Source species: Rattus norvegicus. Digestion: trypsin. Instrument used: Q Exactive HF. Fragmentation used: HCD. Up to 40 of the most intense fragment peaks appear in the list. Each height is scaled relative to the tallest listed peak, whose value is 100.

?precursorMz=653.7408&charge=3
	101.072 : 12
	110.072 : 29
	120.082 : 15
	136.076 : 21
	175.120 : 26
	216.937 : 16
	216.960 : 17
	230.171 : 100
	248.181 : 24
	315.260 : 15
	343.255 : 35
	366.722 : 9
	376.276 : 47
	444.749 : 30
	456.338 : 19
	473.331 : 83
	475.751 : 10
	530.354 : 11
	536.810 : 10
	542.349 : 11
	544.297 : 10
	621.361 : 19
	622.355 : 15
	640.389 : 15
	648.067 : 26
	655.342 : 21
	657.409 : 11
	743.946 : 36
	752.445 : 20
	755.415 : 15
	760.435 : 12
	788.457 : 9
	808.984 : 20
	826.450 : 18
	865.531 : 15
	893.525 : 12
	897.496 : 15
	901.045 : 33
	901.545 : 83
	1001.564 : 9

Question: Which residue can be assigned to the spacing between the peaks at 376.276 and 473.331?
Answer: Gap: 97.055 | Match: proline (P) | Residue mass: 97.053

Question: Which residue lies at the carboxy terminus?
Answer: Lysine, symbol K.

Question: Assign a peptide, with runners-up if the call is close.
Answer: [TMT6plex]-LINSMNVQK[TMT6plex]PK[TMT6plex]
Est. probability: 99%

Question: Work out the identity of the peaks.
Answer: 376.276 [y1], 473.331 [y2], 752.445 [y9^2], 808.984 [y10^2], 343.255 [b1], 456.338 [b2], 657.409 [b4], 788.457 [b5], 1001.564 [b7], 743.946 [b9^2], 640.389 [b4-NH3], 315.260 [a1], 648.067 [p-NH3^3], 101.072 [imm(Q)], 230.171 [intact tag]